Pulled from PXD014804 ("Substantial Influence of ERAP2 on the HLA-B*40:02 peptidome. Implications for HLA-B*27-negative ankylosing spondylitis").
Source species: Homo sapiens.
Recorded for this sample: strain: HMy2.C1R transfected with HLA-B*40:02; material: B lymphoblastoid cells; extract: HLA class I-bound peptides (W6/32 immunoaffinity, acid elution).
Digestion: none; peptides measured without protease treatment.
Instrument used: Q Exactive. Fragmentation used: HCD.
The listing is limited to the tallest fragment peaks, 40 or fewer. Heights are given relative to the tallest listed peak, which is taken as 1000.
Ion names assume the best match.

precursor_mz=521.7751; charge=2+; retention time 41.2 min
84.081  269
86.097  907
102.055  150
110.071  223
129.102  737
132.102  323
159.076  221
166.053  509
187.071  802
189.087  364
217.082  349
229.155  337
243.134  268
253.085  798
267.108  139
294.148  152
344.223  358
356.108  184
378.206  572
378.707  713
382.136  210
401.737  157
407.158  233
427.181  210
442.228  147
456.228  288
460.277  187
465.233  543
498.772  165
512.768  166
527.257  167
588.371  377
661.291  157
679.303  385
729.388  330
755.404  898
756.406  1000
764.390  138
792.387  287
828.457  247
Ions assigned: 132.102: y1 +L, 460.277: y4 +KAE, 588.371: y5 +K, 344.223: y6^2+ +V, 401.737: y7^2+ +D, 356.108: b3 +[Gln->pyro-Glu]-QED, 456.228: b8^2+, 243.134: y2-H2O, 764.390: b7-H2O, 512.768: prec-H2O^2+, 84.081: Imm-K-NH3, 86.097: Imm-L/I, 102.055: Imm-E
Suggested sequence: [Gln->pyro-Glu]-QEDVKKAEL 0.99
Mods: cyclisation to pyroglutamate on the N-terminus; Calculated monoisotopic mass: 1041.5342 Da; Mass error: +1.3 ppm; From protein: HAUS augmin-like complex subunit 1 (HAUS1, Q96CS2); Residues: 158-166; Taxon: Homo sapiens; Measured neutral mass: 1041.536 Da; Stretches of unproven order: Q1-E2, K6-E8